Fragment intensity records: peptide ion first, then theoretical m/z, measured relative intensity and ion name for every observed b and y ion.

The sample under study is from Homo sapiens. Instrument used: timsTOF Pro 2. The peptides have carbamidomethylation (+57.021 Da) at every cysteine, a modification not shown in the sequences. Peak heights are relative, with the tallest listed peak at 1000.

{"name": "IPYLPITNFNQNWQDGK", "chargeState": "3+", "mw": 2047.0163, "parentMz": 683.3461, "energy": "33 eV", "ions": {"319.161": [709, "y(3)"], "374.207": [532, "b(3)"], "447.220": [516, "y(4)"], "487.292": [403, "b(4)"], "495.225": [479, "y(8)++"], "584.344": [618, "b(5)"], "633.299": [640, "y(5)"], "697.428": [764, "b(6)"], "747.342": [1000, "y(6)"], "798.476": [54, "b(7)"], "875.401": [263, "y(7)"], "912.519": [484, "b(8)"], "989.444": [672, "y(8)"], "1059.587": [339, "b(9)"], "1136.512": [323, "y(9)"]}}

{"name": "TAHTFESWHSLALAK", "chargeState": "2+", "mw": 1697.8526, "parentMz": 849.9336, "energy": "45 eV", "ions": {"310.151": [475, "b(3)"], "331.234": [900, "y(3)"], "411.199": [1000, "b(4)"], "515.355": [592, "y(5)"], "602.387": [925, "y(6)"], "739.446": [900, "y(7)"], "774.342": [900, "b(7)"], "925.525": [675, "y(8)"], "960.421": [875, "b(8)"], "1012.557": [683, "y(9)"], "1141.600": [583, "y(10)"], "1184.512": [542, "b(10)"]}}

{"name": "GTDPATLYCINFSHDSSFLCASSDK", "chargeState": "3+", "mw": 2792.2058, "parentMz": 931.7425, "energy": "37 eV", "ions": {"442.193": [529, "b(5)"], "543.241": [507, "b(6)"], "656.325": [493, "b(7)"], "720.807": [850, "y(13)++"], "794.341": [693, "y(14)++"], "851.362": [979, "y(15)++"], "907.904": [878, "y(16)++"], "927.424": [1000, "y(8)"], "1014.456": [571, "y(9)"], "1069.451": [729, "y(18)++"], "1092.503": [843, "b(10)"], "1101.488": [571, "y(10)"], "1125.993": [793, "y(19)++"], "1143.993": [443, "b(20)++"], "1176.517": [857, "y(20)++"], "1212.036": [507, "y(21)++"], "1260.562": [900, "y(22)++"], "1318.076": [443, "y(23)++"], "1353.574": [529, "y(12)"]}}

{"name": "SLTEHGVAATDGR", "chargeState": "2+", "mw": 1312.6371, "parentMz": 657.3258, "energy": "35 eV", "ions": {"519.252": [550, "y(5)"], "568.273": [671, "b(5)"], "590.289": [450, "y(6)"], "625.294": [443, "b(6)"], "689.358": [607, "y(7)"], "724.362": [436, "b(7)"], "746.379": [1000, "y(8)"], "967.484": [550, "b(10)"], "1113.528": [421, "y(11)"]}}

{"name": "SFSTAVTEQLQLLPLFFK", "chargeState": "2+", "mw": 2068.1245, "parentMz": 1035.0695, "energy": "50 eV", "ions": {"441.250": [378, "y(3)"], "494.225": [788, "b(5)"], "554.334": [541, "y(4)"], "593.293": [338, "b(6)"], "651.386": [1000, "y(5)"], "694.341": [446, "b(7)"], "764.471": [554, "y(6)"], "877.555": [266, "y(7)"], "1005.613": [180, "y(8)"], "1118.697": [279, "y(9)"], "1192.584": [581, "b(11)"], "1375.798": [261, "y(11)"]}}

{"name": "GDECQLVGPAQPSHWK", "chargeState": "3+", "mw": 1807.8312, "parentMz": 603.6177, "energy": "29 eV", "ions": {"302.098": [405, "b(3)"], "333.192": [468, "y(2)"], "462.129": [360, "b(4)"], "470.251": [259, "y(3)"], "475.746": [917, "y(8)++"], "504.257": [449, "y(9)++"], "553.791": [438, "y(10)++"], "557.283": [311, "y(4)"], "590.188": [281, "b(5)"], "610.333": [536, "y(11)++"], "654.336": [693, "y(5)"], "674.362": [438, "y(12)++"], "703.272": [622, "b(6)"], "754.377": [1000, "y(13)++"], "782.394": [547, "y(6)"], "802.340": [674, "b(7)"], "853.432": [169, "y(7)"], "859.361": [259, "b(8)"], "950.484": [367, "y(8)"], "1007.506": [281, "y(9)"], "1027.451": [483, "b(10)"], "1106.574": [554, "y(10)"], "1219.658": [217, "y(11)"]}}

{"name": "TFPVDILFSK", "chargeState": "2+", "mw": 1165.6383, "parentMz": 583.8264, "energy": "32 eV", "ions": {"249.123": [682, "b(2)"], "381.213": [178, "y(3)"], "494.297": [719, "y(4)"], "607.381": [333, "y(5)"], "722.408": [637, "y(6)"], "821.477": [578, "y(7)"], "918.529": [1000, "y(8)"]}}

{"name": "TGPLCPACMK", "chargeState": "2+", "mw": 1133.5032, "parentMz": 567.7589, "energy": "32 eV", "ions": {"278.153": [298, "y(2)"], "438.184": [556, "y(3)"], "509.221": [567, "y(4)"], "529.244": [778, "b(5)"], "606.274": [1000, "y(5)"], "626.297": [503, "b(6)"], "697.334": [456, "b(7)"], "766.304": [246, "y(6)"], "976.441": [398, "y(8)"]}}

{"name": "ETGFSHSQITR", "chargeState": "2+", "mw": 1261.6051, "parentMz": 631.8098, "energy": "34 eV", "ions": {"389.251": [1000, "y(3)"], "517.309": [366, "y(4)"], "604.341": [554, "y(5)"], "659.278": [183, "b(6)"], "741.400": [666, "y(6)"], "746.310": [646, "b(7)"], "828.432": [291, "y(7)"], "1032.522": [518, "y(9)"]}}

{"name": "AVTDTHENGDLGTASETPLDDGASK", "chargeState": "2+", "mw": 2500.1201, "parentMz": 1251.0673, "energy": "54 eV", "ions": {"477.230": [1000, "y(5)"], "802.394": [472, "y(8)"], "903.442": [662, "y(9)"], "1153.512": [701, "b(11)"], "1291.601": [488, "y(13)"], "1382.618": [788, "b(14)"], "1598.693": [409, "b(16)"]}}

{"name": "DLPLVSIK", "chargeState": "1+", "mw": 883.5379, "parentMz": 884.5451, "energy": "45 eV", "ions": {"326.171": [462, "b(3)"], "347.229": [294, "y(3)"], "439.255": [297, "b(4)"], "538.324": [1000, "b(5)"], "559.381": [273, "y(5)"], "656.434": [323, "y(6)"], "738.440": [194, "b(7)"]}}

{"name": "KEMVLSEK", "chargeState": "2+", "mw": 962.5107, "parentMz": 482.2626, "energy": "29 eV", "ions": {"363.187": [527, "y(3)"], "476.271": [1000, "y(4)"], "488.254": [564, "b(4)"], "575.340": [473, "y(5)"], "601.338": [425, "b(5)"], "688.370": [387, "b(6)"], "706.380": [683, "y(6)"], "835.423": [731, "y(7)"]}}

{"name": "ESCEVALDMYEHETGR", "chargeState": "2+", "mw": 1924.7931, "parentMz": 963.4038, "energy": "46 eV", "ions": {"333.188": [610, "y(3)"], "377.113": [449, "b(3)"], "506.155": [658, "b(4)"], "599.290": [1000, "y(5)"], "605.224": [428, "b(5)"], "676.261": [134, "b(6)"], "728.332": [267, "y(6)"], "891.396": [300, "y(7)"], "1022.436": [396, "y(8)"], "1035.412": [139, "b(9)"], "1137.463": [385, "y(9)"], "1250.547": [144, "y(10)"], "1321.584": [519, "y(11)"]}}